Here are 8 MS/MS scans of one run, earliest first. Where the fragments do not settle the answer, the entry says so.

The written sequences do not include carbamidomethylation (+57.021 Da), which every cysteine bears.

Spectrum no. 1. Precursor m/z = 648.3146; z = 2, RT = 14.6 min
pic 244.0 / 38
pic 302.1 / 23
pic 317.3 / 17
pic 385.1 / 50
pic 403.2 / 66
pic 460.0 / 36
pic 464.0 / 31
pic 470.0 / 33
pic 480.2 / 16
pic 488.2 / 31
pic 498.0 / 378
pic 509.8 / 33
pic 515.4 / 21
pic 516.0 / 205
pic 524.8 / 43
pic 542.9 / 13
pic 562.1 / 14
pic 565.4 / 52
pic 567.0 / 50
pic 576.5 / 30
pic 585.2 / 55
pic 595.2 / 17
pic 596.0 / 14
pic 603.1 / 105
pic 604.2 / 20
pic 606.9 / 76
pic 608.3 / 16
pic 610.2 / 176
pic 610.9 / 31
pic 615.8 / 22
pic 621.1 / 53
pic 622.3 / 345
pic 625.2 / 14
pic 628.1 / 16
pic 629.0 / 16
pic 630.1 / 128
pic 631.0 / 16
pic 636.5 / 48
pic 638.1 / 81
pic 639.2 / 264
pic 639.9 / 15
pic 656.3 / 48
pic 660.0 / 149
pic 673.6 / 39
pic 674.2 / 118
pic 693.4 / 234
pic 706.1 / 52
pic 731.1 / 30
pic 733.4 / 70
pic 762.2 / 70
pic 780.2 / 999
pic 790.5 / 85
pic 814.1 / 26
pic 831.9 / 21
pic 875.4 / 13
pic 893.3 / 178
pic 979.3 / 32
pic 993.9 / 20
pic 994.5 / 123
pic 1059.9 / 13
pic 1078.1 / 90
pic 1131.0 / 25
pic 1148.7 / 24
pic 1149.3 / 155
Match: DGETISAGTM(+15.99)VAK, very high
Molecular formula: C52H90N14O22S
Calculated mass: 1294.6075 Da
Precursor mass error: +5.5 ppm
Intensity explained: 70%
Backbone bonds with an ion: 10 of 12
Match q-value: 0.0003
Taxon: Akkermansia muciniphila
Observed mass: 1294.615 Da
Stretches of unproven order: D1-E3
Annotation: 464.0: y4, 565.4: y5, 622.3: y6, 693.4: y7, 780.2: y8, 893.3: y9, 994.5: y10, 302.1: b3, 403.2: b4, 516.0: b5, 603.1: b6, 674.2: b7, 731.1: b8, 979.3: b10, 1078.1: b11, 1149.3: b12, 762.2: y8-18, 385.1: b4-18, 585.2: b6-18, 656.3: b7-18, 814.1: b9-18, 488.2: a5, 498.0: y10^2 or b5-18, 639.2: prec-18^2

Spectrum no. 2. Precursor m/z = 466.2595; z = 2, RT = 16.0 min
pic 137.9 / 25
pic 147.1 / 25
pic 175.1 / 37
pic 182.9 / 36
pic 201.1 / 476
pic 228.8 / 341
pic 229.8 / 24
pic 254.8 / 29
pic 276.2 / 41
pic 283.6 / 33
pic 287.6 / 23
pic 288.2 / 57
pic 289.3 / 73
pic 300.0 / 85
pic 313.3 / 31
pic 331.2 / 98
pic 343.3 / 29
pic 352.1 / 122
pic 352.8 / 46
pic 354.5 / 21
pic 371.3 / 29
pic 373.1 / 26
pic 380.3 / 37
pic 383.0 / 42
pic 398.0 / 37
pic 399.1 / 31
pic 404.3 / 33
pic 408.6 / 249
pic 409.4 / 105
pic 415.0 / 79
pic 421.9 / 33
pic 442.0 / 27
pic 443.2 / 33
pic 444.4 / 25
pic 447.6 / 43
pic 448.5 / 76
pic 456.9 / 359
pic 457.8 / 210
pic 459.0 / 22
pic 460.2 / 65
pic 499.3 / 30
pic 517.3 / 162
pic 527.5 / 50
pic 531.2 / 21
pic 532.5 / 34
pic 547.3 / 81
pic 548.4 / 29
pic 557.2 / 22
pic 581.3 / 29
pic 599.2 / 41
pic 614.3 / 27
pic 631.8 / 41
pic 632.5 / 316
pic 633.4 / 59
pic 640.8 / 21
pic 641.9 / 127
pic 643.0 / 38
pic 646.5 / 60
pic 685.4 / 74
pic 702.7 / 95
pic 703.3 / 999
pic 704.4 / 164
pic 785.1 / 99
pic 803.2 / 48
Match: DLADLKEK, very high
Molecular formula: C40H70N10O15
Calculated mass: 930.5022 Da
Precursor mass error: +2.4 ppm
Intensity explained: 63%
Backbone bonds with an ion: 7 of 7
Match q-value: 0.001
Taxon: Akkermansia muciniphila
Observed mass: 930.504 Da
Stretches of unproven order: none
Annotation: 147.1: y1, 276.2: y2, 404.3: y3, 517.3: y4, 632.5: y5, 703.3: y6, 352.1: y6^2, 408.6: y7^2, 228.8: b2, 300.0: b3, 415.0: b4, 785.1: b7, 499.3: y4-18, 685.4: y6-18, 201.1: a2, 456.9: prec-18^2, 633.4: y5+i, 704.4: y6+i

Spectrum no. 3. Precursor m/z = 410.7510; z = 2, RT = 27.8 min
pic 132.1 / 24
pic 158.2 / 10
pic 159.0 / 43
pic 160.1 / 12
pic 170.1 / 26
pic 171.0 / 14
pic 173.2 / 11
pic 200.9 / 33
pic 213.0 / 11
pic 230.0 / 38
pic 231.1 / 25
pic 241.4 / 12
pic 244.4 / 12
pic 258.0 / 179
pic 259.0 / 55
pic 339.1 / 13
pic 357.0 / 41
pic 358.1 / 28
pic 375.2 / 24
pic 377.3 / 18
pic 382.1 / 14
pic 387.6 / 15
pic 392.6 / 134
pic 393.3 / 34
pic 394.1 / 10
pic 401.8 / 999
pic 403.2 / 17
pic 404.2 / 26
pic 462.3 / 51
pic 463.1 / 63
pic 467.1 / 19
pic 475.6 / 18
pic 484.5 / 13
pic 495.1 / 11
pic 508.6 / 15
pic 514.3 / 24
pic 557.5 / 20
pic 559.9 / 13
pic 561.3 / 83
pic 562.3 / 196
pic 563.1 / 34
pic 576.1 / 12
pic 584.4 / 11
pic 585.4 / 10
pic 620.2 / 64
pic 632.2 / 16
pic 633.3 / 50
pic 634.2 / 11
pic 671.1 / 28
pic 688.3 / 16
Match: SIAFAIAK, low
Observed mass: 819.487 Da
Annotation: 620.2: y6, 401.8: prec-18^2

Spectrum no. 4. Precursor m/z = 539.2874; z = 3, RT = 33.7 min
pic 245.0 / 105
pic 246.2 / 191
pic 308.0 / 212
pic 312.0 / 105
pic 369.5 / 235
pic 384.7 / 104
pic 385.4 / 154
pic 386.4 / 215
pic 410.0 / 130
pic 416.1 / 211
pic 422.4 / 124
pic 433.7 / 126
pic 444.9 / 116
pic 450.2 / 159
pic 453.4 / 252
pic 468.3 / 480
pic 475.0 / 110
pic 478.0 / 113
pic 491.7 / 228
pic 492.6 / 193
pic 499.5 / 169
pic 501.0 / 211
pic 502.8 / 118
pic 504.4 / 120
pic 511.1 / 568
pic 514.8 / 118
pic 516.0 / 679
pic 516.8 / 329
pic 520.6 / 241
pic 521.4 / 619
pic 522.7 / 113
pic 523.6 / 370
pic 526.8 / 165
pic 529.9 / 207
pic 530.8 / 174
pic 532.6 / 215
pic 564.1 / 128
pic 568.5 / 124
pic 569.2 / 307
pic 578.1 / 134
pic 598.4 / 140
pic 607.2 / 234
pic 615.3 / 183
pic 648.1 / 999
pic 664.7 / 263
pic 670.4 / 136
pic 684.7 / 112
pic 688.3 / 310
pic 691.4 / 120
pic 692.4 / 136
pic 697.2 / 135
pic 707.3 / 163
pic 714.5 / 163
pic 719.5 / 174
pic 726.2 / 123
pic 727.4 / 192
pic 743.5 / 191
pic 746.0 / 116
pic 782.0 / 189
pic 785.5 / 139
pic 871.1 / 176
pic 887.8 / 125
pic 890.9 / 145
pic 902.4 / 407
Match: MNKENVDGLVIDLR, very high
Molecular formula: C68H118N20O23S
Calculated mass: 1614.8399 Da
Precursor mass error: +0.3 ppm
Intensity explained: 6%
Backbone bonds with an ion: 4 of 13
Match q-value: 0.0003
Taxon: Akkermansia muciniphila
Observed mass: 1614.840 Da
Stretches of unproven order: M1-N2, K3-D7, V10-R14
Annotation: 615.3: y5, 785.5: y7, 246.2: b2, 444.9: b8^2, 598.4: y5-17 or b11-18^2

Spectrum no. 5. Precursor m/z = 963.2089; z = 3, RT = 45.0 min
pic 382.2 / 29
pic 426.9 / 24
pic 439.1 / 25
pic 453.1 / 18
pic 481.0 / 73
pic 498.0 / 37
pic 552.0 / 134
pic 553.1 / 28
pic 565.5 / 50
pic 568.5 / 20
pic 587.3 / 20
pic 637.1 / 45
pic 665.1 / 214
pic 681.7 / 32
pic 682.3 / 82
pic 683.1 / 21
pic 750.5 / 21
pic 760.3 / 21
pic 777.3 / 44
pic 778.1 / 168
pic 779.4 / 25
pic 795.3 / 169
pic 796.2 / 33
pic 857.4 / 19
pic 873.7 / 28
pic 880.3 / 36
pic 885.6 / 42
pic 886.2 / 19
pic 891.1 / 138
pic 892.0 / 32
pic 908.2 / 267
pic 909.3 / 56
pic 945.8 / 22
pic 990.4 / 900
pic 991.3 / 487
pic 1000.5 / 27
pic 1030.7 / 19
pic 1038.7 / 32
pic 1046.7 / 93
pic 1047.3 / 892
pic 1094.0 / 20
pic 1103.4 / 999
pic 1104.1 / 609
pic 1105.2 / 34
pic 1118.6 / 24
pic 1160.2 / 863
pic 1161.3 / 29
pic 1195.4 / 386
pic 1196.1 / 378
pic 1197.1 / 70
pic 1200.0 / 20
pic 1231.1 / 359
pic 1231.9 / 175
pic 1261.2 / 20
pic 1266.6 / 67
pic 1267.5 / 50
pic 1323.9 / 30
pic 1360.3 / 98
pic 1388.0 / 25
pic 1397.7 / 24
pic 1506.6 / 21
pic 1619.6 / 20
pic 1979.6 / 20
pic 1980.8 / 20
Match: LGANAAAILIPIGAEDQLRGQIDVVNQK, very high
Molecular formula: C126H215N37O40
Calculated mass: 2886.5927 Da
Precursor mass error: +4.2 ppm
Intensity explained: 67%
Backbone bonds with an ion: 13 of 27
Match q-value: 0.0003
Taxon: Akkermansia muciniphila
Observed mass: 2886.605 Da
Stretches of unproven order: G2-A3, P11-I12, G13-D16, Q17-R19, G20-D23, V24-K28
Annotation: 587.3: y5, 1000.5: y9, 1397.7: y12, 885.6: y16^2, 990.4: y18^2, 1047.3: y19^2, 1103.4: y20^2, 1160.2: y21^2, 1195.4: y22^2, 1231.1: y23^2, 1266.6: y24^2, 1323.9: y25^2, 1388.0: y27^2, 426.9: b5, 498.0: b6, 682.3: b8, 795.3: b9, 908.2: b10, 1118.6: b12, 481.0: b6-17, 552.0: b7-17, 665.1: b8-17, 777.3: b9-18, 880.3: a10, 553.1: b7-17+i, 683.1: b8+i, 796.2: b9+i, 909.3: b10+i

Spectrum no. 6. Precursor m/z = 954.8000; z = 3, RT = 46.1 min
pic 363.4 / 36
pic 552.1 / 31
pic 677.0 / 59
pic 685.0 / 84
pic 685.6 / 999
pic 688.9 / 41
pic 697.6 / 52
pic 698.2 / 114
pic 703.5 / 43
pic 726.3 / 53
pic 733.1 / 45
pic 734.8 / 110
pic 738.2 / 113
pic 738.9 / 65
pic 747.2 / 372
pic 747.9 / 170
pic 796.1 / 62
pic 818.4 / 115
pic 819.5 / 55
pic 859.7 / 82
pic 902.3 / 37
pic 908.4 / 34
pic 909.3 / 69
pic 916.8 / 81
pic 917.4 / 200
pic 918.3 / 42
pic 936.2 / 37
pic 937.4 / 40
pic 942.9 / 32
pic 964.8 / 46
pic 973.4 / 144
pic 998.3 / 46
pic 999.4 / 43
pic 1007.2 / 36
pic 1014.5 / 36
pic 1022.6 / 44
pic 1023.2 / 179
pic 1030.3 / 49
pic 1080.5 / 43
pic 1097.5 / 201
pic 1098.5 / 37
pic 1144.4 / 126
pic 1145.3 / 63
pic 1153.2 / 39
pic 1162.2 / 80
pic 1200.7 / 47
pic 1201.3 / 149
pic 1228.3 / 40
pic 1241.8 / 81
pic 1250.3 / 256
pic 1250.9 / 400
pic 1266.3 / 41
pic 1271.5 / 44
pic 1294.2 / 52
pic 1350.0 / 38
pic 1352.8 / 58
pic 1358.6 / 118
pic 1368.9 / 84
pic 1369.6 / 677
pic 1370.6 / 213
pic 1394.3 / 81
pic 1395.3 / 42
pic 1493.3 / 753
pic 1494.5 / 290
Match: ASYSMEPSHFEQVPQNLVDQIVSEK, high
Molecular formula: C125H192N32O43S
Calculated mass: 2861.3542 Da
Precursor mass error: +8.4 ppm
Intensity explained: 75%
Backbone bonds with an ion: 14 of 24
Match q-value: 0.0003
Taxon: Akkermansia muciniphila
Observed mass: 2861.378 Da
Stretches of unproven order: A1-M5, P7-E11, P14-Q15, Q20-I21
Annotation: 818.4: y7, 917.4: y8, 1030.3: y9, 1369.6: y12, 685.6: y12^2, 734.8: y13^2, 1097.5: y19^2, 1162.2: y20^2, 1266.3: b11, 1394.3: b12, 698.2: b12^2, 1493.3: b13, 747.2: b13^2, 859.7: b15^2, 916.8: b16^2, 973.4: b17^2, 1023.2: b18^2, 1080.5: b19^2, 1201.3: b21^2, 1250.9: b22^2, 1294.2: b23^2, 1358.6: b24^2, 738.2: b13-18^2 or a7, 1144.4: y10 or b20^2, 1241.8: b22-18^2 or b22-17^2, 819.5: y7+i, 918.3: y8+i, 1370.6: y12+i, 1395.3: b12+i, 1494.5: b13+i

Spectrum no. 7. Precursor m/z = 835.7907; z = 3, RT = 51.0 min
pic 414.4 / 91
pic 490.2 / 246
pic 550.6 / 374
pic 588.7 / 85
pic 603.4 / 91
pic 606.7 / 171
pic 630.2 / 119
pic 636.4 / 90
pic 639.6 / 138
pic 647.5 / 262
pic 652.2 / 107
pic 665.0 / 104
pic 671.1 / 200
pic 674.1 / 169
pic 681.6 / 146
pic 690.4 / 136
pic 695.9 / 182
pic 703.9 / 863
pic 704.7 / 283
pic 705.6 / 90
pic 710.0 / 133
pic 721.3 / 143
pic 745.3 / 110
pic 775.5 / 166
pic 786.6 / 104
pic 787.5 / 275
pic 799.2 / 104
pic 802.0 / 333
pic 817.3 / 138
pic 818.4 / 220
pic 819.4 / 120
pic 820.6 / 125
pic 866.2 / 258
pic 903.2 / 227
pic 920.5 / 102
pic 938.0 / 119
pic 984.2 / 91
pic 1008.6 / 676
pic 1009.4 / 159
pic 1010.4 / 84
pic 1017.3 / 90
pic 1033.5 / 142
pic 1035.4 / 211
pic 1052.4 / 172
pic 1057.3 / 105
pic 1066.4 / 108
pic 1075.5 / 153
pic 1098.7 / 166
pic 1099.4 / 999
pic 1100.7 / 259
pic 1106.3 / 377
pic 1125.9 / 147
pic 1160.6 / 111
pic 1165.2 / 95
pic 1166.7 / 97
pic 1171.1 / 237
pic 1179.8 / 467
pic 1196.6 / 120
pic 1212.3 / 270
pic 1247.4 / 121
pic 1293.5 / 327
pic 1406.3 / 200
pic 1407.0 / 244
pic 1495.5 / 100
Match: KGYELAFDQLQLPVQGDLPVFK, very high
Molecular formula: C118H181N27O33
Calculated mass: 2504.3315 Da
Precursor mass error: +7.5 ppm
Intensity explained: 52%
Backbone bonds with an ion: 11 of 21
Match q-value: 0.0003
Taxon: Akkermansia muciniphila
Observed mass: 2504.350 Da
Stretches of unproven order: K1-G2, Y3-Q9, P13-V14, G16-L18
Annotation: 490.2: y4, 775.5: y7, 903.2: y8, 1099.4: y10, 550.6: y10^2, 606.7: y11^2, 671.1: y12^2, 1160.6: y20^2, 1052.4: b9, 1293.5: b11, 647.5: b11^2, 703.9: b12^2, 802.0: b14^2, 866.2: b15^2, 1008.6: b18^2, 1057.3: b19^2, 1106.3: b20^2, 1179.8: b21^2, 1035.4: b9-17, 1171.1: b21-18^2

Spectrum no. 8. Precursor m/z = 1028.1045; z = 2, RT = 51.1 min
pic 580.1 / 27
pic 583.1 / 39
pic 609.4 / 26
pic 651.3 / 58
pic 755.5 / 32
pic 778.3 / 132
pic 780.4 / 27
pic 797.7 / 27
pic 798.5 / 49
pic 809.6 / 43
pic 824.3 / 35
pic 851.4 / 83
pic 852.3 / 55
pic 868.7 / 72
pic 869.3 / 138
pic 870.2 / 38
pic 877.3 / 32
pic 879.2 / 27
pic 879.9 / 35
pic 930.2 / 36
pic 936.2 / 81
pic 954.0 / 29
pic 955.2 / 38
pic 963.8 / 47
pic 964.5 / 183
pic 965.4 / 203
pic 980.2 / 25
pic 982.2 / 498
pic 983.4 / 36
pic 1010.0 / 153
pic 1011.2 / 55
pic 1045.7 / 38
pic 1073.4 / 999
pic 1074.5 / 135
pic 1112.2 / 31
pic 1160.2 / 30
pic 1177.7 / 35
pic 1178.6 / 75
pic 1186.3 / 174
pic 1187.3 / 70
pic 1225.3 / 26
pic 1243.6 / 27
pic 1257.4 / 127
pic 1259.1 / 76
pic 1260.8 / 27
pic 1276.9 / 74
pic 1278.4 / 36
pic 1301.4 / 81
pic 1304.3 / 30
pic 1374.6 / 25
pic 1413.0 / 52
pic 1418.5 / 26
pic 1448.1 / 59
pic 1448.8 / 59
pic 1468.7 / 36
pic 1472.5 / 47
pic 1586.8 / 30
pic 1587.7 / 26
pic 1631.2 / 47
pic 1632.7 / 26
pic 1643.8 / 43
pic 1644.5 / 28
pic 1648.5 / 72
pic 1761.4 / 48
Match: ALLLGDNTALPVVNGTVLFK, high
Molecular formula: C95H159N23O27
Calculated mass: 2054.1776 Da
Precursor mass error: +8.2 ppm
Intensity explained: 63%
Backbone bonds with an ion: 9 of 19
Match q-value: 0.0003
Taxon: Akkermansia muciniphila
Observed mass: 2054.194 Da
Stretches of unproven order: A1-L2, L4-D6, N7-T8, P11-V12, N14-G15, T16-K20
Annotation: 778.3: y7, 877.3: y8, 1073.4: y10, 1186.3: y11, 1257.4: y12, 1472.5: y14, 879.2: y17^2, 936.2: y18^2, 583.1: b6, 869.3: b9, 982.2: b10, 1178.6: b12, 1448.8: b15, 851.4: b9-18, 964.5: b10-18, 965.4: b10-17, 1374.6: b14-17, 870.2: b9+i, 983.4: b10+i, 1074.5: y10+i, 1187.3: y11+i

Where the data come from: The sample material stems from Akkermansia muciniphila ATCC BAA-835. Digestion enzyme: trypsin. Acquisition details: instrument LTQ Orbitrap, fragmentation CID. Fragment m/z values are accurate only to about 0.5.